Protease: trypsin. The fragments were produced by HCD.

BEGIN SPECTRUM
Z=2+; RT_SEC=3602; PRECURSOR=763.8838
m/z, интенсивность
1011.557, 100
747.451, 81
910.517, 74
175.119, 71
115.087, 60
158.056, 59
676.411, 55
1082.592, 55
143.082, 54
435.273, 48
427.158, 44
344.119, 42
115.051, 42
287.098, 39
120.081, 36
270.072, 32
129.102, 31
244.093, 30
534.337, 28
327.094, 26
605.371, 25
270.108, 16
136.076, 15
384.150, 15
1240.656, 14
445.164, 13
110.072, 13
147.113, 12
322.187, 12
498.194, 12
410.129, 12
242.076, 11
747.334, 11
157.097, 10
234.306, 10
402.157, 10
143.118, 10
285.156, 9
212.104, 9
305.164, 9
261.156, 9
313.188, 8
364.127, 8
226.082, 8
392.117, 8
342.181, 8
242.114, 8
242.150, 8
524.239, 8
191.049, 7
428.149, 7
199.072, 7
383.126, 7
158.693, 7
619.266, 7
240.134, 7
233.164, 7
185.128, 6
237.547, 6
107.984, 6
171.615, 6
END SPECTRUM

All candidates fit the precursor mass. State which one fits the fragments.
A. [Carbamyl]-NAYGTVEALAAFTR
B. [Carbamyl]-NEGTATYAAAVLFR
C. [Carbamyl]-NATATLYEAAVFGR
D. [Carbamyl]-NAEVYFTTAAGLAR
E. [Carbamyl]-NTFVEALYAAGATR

B, [Carbamyl]-NEGTATYAAAVLFR. The b and y ion matches total 2 for A, 15 for B, 2 for C, 2 for D and 2 for E.

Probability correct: 99%
Peak annotations:
175.119	y1+
322.187	y2+
435.273	y3+
534.337	y4+
605.371	y5+
676.411	y6+
747.451	y7+
910.517	y8+
1011.557	y9+
1082.592	y10+
1240.656	y12+
158.056	b1+
287.098	b2+
344.119	b3+
445.164	b4+
305.164	y2-NH3+
270.072	b2-NH3+
327.094	b3-NH3+
427.158	b4-H2O+
428.149	b4-NH3+
498.194	b5-H2O+
115.087	int. AA-CO
143.082	int. AA
242.150	int. AAV
313.188	int. AAAV
120.081	immonium F
136.076	immonium Y